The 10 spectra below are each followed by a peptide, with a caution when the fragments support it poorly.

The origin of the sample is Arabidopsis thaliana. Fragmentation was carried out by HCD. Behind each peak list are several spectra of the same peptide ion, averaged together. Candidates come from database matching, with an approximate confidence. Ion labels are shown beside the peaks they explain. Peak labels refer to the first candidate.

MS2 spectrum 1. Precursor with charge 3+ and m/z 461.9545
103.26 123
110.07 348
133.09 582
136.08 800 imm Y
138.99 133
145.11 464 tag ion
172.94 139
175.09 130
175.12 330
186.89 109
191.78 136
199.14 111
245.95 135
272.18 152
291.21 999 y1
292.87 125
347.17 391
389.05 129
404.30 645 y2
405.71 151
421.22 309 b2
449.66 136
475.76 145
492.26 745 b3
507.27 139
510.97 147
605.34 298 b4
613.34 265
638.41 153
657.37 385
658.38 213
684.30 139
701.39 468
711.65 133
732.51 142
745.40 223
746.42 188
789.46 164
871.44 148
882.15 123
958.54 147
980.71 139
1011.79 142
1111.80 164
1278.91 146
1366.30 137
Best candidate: [iTRAQ4plex]-FEAIIYVLK[iTRAQ4plex] - 99%

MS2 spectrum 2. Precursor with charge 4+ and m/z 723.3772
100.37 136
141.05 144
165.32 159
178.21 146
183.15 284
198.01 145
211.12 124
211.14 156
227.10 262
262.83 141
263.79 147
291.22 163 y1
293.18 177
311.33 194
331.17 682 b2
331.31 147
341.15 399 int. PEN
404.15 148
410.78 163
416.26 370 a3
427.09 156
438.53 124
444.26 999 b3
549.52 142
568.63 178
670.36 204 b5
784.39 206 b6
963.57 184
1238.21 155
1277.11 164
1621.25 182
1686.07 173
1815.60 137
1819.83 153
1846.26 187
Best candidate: [iTRAQ4plex]-DAIPENLPPLTADFAEDK[iTRAQ4plex]DVC[Carbamidomethyl]K[iTRAQ4plex] - 60%

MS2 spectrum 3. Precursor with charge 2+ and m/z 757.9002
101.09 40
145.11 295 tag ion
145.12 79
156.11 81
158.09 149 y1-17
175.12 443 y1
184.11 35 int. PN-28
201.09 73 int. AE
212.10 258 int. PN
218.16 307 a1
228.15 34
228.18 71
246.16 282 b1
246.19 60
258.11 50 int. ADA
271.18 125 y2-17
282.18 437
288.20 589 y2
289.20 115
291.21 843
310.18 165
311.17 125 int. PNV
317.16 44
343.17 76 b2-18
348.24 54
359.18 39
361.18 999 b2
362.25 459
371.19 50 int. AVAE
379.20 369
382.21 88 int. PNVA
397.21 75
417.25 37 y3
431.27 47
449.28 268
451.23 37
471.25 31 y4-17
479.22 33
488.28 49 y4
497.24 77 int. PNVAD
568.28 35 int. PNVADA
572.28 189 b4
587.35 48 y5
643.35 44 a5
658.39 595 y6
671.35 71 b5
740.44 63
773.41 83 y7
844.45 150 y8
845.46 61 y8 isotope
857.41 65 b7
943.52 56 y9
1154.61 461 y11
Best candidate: [iTRAQ4plex]-TDPNVADAVAELR - 99%

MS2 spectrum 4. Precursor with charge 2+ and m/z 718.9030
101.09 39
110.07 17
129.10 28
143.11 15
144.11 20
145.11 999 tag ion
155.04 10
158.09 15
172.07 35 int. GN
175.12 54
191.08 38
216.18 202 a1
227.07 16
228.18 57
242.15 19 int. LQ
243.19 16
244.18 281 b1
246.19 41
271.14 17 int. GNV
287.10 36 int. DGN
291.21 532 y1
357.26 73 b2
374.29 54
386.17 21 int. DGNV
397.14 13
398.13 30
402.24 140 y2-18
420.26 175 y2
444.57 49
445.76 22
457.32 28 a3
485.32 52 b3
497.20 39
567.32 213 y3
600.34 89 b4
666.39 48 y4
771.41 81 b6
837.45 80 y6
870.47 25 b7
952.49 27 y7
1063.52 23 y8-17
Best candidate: [iTRAQ4plex]-VLQDGNVFEK[iTRAQ4plex] - 99%

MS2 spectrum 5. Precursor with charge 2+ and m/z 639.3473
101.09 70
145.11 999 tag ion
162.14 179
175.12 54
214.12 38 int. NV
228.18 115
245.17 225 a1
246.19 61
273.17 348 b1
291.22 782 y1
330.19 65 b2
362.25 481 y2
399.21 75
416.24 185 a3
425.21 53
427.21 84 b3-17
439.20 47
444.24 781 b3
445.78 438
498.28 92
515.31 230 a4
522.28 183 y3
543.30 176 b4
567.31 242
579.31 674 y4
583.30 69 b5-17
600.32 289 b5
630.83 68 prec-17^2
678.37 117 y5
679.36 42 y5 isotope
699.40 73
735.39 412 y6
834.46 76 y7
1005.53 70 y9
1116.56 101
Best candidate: [iTRAQ4plex]-QGNVGVGC[Carbamidomethyl]AK[iTRAQ4plex] - 99%

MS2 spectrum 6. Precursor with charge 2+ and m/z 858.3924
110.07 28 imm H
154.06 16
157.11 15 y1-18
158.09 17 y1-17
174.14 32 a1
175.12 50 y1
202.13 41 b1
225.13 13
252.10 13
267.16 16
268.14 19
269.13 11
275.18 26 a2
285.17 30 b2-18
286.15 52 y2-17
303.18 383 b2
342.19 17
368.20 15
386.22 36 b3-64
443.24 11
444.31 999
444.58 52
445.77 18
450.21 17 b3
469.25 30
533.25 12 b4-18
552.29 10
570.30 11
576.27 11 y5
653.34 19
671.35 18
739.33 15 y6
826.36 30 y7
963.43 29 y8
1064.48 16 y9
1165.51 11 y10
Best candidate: [iTRAQ4plex]-GTM[Oxidation]TTTHSYTGDQR - 99%

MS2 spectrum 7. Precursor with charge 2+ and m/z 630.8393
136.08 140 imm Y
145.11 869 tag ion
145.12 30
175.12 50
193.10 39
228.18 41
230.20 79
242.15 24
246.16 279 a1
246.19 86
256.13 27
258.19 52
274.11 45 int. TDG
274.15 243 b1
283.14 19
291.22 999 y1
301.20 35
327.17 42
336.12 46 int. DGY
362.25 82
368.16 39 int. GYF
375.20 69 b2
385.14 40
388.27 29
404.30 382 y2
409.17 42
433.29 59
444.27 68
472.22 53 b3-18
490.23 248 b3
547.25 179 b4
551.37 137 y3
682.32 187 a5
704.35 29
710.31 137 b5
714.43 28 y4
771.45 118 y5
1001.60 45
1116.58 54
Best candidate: [iTRAQ4plex]-ETDGYFIK[iTRAQ4plex] - 99%

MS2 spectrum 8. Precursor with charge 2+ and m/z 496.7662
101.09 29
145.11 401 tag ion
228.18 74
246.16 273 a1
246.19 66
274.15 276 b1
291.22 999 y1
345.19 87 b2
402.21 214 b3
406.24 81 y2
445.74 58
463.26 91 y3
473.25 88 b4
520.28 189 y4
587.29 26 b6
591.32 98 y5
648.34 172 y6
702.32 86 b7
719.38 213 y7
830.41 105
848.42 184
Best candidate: [iTRAQ4plex]-EAGAGGDK[iTRAQ4plex] - 99%

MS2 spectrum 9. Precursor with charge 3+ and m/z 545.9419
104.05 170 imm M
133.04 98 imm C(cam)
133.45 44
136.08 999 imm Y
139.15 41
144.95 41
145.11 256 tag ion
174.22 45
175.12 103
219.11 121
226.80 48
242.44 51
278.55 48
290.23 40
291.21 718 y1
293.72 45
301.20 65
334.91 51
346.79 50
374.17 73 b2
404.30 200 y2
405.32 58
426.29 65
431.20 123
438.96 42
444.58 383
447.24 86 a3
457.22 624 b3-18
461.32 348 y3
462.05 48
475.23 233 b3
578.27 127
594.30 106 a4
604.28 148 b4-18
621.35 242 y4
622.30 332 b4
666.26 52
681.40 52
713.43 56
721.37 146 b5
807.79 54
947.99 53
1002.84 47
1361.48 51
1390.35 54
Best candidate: [iTRAQ4plex]-DNTFVYMC[Carbamidomethyl]GLK[iTRAQ4plex] - 99%

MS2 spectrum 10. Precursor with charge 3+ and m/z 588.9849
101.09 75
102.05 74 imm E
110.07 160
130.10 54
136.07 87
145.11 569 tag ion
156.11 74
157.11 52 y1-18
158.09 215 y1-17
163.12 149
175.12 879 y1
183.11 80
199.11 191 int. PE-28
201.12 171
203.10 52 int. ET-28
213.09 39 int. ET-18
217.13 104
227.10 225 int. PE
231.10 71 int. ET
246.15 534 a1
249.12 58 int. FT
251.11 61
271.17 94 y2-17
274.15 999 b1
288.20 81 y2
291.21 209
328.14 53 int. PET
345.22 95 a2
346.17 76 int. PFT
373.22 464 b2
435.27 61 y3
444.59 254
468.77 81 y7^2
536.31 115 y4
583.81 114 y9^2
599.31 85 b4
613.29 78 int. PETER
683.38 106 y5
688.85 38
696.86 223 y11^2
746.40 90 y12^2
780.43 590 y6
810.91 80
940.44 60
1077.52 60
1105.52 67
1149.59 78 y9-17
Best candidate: [iTRAQ4plex]-EVPETERPFTFLR - 99%